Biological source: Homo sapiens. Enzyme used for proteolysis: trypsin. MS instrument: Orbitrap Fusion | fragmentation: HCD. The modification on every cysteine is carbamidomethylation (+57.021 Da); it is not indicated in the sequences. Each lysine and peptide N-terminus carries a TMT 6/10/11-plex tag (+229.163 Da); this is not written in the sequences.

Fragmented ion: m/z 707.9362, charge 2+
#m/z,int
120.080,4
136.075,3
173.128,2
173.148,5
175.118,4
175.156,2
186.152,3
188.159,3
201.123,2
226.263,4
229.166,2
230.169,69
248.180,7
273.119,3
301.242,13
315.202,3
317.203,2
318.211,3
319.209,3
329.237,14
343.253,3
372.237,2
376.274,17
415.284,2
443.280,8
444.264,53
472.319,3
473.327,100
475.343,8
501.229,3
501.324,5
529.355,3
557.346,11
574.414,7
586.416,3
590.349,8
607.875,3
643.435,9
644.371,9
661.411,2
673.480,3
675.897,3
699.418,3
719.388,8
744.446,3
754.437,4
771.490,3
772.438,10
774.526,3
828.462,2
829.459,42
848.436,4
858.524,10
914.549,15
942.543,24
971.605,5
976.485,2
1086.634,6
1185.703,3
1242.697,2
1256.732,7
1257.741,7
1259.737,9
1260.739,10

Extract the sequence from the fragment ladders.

A neutral mass of 1413.858 Da follows from the precursor at m/z 707.9362 with charge 2+.

The y series goes from the C-terminus, and its starting value is water plus a proton (19.018):
y1 376.274: +357.256 = K(+229.16)
y2 473.327: +97.053 = P
y3 586.416: +113.089 = L/I
y4 643.435: +57.019 = G
y5 771.490: +128.055 = Q
y6 858.524: +87.034 = S
y7 971.605: +113.081 = L/I
y8 1086.634: +115.029 = D
From the final y ion to the whole peptide (MH+): 328.23 = V with the terminal +229.16

b series (read from the N-terminus; start 1.007, a proton):
b1 329.237: +328.230 = V with the terminal +229.16
b2 444.264: +115.027 = D
b3 557.346: +113.082 = L/I
b5 772.438: +215.092 = a gap (could be N + T, or Q + S, in either order)
b6 829.459: +57.021 = G
b7 942.543: +113.084 = L/I
Delta mass, final b ion to full peptide (MH+ minus water): 454.31 = a gap (could be K(+229.16) + P, in either order)

We match the spectrum to VDISQGIPK, calculated mass 1413.860 Da. The mass differences alone cannot distinguish L from I.

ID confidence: secure, 99%
Assigned peaks: 173.128 int IS-CO, 201.123 int IS, 230.169 whole tag, 273.119 int SQG, 301.242 a1, 329.237 b1, 376.274 y1, 444.264 b2, 473.327 y2, 529.355 a3, 557.346 b3, 586.416 y3, 643.435 y4, 699.418 precursor-NH3++, 744.446 a5, 771.490 y5, 772.438 b5, 829.459 b6, 858.524 y6, 914.549 a7, 942.543 b7, 971.605 y7, 1086.634 y8